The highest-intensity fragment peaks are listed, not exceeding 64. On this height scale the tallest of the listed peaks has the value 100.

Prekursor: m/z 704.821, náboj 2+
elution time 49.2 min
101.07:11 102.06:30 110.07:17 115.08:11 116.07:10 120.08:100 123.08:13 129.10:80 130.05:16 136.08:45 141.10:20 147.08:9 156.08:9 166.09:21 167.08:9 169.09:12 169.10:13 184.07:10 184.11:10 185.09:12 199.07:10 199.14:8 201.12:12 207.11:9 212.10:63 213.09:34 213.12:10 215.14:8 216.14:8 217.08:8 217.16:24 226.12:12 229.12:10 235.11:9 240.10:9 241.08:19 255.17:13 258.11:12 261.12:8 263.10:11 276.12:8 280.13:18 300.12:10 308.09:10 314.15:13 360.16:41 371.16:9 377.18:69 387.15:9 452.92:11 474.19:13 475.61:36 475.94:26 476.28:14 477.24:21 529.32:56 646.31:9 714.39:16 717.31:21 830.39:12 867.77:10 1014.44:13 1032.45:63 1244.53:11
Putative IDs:
1. [Acetyl]-SEQSKDLSDPNF, 98%
Molecular formula: C59H89N15O25
Explained intensity: 37%
Bond coverage: 8 of 11
From protein: Necdin (Ndn, P25233)
Protein positions: 2-13
Taxon: Mus musculus
Residues whose order the peaks leave open: E2-Q3, K5-D6, S8-D9
Fragment ions:
y1: 166.09
y2: 280.13
y3: 377.18
b1: 130.05
b3: 387.15
b4: 474.19
b6: 717.31
b7: 830.39
b9: 1032.45
y2-NH3: 263.10
y3-NH3: 360.16
b2-H2O: 241.08
b9-H2O: 1014.44
a1: 102.06
int. SDP: 300.12
imm(Q): 101.07
imm(F): 120.08

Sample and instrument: Biological source: Mus musculus. Sample details: material: brain; strain: C57BL/KS; genotype: Lepr db/+; health: lean control; time: age 15 weeks. No enzymatic digestion preceded the measurement of these peptides. Fragmentation was carried out by HCD.